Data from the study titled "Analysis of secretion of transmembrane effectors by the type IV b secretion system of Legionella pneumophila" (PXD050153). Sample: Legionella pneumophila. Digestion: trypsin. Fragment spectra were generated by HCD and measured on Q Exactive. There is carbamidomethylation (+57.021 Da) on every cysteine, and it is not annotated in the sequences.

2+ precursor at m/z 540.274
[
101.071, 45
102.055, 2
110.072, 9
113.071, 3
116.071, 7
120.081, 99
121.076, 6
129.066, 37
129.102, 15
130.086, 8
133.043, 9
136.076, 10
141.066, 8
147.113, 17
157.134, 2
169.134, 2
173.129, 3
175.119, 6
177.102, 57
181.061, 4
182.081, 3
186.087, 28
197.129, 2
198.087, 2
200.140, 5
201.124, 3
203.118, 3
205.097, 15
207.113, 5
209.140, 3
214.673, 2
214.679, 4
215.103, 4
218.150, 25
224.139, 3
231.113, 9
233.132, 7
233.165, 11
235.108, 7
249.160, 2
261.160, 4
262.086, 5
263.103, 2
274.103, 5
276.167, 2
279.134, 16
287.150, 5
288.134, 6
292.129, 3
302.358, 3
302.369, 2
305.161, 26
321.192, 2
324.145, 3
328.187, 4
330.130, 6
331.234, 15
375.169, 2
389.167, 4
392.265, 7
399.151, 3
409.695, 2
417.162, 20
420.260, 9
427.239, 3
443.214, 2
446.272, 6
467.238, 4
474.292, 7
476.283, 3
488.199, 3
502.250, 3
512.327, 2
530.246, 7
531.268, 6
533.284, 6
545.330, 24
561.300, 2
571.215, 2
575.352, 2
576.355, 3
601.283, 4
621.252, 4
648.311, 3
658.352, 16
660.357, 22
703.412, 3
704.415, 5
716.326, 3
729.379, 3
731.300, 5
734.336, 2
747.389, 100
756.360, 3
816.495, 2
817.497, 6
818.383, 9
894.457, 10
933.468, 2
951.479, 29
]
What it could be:
1. GAGFSDAE(me)IAK (probable, 90%)
Modifications: methylation on E8; Calculated mass: 1078.5295 Da; Share of listed intensity explained: 66%; Backbone bonds with an ion: 9 of 10; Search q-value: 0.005; Observed mass: 1078.533 Da; Stretches of unproven order: G1-A2
Ion assignments:
a2: 101.07
F immonium: 120.08
b2: 129.07
y1-H2O: 129.10
y1-NH3: 130.09
y1: 147.11
int GF-CO: 177.10
b3: 186.09
y2-H2O: 200.14
y2-NH3: 201.12
int GF: 205.10
int FS-CO: 207.11
int AE(me): 215.10
y2: 218.15
int FS: 235.11
int SDA: 274.10
int GFS: 292.13
int AE(me)I: 328.19
int DAE(me): 330.13
y3: 331.23
int SDAE(me): 417.16
int DAE(me)I: 443.21
y9-H2O(2+): 467.24
y4: 474.29
prec-H2O(2+): 531.27
y5: 545.33
y6: 660.36
y7-H2O: 729.38
b8-H2O: 731.30
y7: 747.39
y8: 894.46
y9-H2O: 933.47
y9: 951.48